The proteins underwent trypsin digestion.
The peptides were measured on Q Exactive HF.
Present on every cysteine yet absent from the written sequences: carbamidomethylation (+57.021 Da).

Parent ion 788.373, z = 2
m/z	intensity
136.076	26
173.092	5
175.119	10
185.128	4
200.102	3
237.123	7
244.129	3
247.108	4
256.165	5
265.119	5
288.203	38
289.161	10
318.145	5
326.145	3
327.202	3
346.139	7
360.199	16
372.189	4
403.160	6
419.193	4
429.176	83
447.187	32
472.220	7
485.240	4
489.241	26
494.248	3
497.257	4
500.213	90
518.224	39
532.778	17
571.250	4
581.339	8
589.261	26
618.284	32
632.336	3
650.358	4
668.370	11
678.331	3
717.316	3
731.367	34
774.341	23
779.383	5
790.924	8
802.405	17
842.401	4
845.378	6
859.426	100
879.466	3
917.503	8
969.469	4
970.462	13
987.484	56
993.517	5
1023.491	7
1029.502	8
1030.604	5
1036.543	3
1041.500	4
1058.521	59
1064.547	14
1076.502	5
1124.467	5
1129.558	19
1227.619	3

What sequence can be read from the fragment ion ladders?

Charge 2+ and m/z 788.373 put the neutral mass of the precursor at 1574.731 Da.

Reading the y ions from the C-terminus, with water plus a proton (19.018) as the start:
y1 175.119: +156.101 = R
y2 289.161: +114.042 = N
y3 360.199: +71.038 = A
y4 489.241: +129.042 = E
y5 618.284: +129.043 = E
y6 731.367: +113.083 = L/I
y7 802.405: +71.038 = A
y8 859.426: +57.021 = G
y9 987.484: +128.058 = Q
y10 1058.521: +71.037 = A
y11 1129.558: +71.037 = A
Remaining mass between the last y ion and MH+: 446.18 = residues not identified by this step

b ions read from the N-terminal end; the starting point is a proton (1.007):
b ion 346.139: +345.132 = residues not identified by this step
b ion 447.187: +101.048 = T
b ion 518.224: +71.037 = A
b ion 589.261: +71.037 = A
b ion 717.316: +128.055 = Q
b ion 774.341: +57.025 = G
b ion 845.378: +71.037 = A

That gives [gap 345.132]TAAQGALEEANR; these steps do not settle the rest. I and L are not distinguished.

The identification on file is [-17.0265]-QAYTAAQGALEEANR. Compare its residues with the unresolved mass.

Gap 345.132 -> [-17.0265]-QAY (345.132)
The peptide's calculated mass is 1574.732 Da.

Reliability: almost certain
Peak labels: 859.426 is y8 | 500.213 is b5-H2O | 429.176 is b4-H2O | 1058.521 is y10 | 987.484 is y9 | 518.224 is b5 | 731.367 is y6 | 447.187 is b4 | 618.284 is y5 | 589.261 is b6 | 136.076 is Imm-Y | 489.241 is y4 | 774.341 is b8 | 1129.558 is y11 | 802.405 is y7 | 360.199 is y3 | 970.462 is y9-NH3 | 175.119 is y1 | 289.161 is y2 | 237.123 is YT-CO internal | 346.139 is b3 | 845.378 is b9 | 318.145 is a3 | 173.092 is TA internal | 265.119 is YT internal | 1041.500 is y10-NH3 | 247.108 is YT-H2O internal | 485.240 is y9-H2O²⁺ | 969.469 is y9-H2O | 185.128 is AL internal | 419.193 is a4 | 842.401 is y8-NH3 | 571.250 is b6-H2O | 372.189 is TAAQ internal | 244.129 is TAA internal | 717.316 is b7 | 494.248 is y9²⁺ | 200.102 is AQ internal